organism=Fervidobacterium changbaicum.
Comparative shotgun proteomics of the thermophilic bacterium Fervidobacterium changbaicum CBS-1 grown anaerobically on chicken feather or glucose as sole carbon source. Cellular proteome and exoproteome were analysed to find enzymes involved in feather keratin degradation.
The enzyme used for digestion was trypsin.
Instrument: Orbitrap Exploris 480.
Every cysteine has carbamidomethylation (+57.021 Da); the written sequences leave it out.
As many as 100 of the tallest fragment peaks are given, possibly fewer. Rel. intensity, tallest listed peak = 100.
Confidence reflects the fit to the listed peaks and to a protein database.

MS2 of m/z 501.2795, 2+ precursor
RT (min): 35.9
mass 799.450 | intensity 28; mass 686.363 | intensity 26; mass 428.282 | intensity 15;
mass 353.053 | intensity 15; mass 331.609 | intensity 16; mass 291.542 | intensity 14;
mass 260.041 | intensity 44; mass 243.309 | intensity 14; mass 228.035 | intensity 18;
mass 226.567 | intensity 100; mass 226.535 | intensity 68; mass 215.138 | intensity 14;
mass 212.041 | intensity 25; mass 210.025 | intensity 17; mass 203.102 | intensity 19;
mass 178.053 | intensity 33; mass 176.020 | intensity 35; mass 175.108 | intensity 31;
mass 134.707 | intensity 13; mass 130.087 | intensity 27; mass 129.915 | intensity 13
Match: TTLEEPLAK [0.75]; else anything else [0.25]
Measured neutral mass: 1000.544 Da
Marked peaks: 130.087 y1-NH3; 175.108 a2; 203.102 b2; 428.282 y4; 686.363 y6; 799.450 y7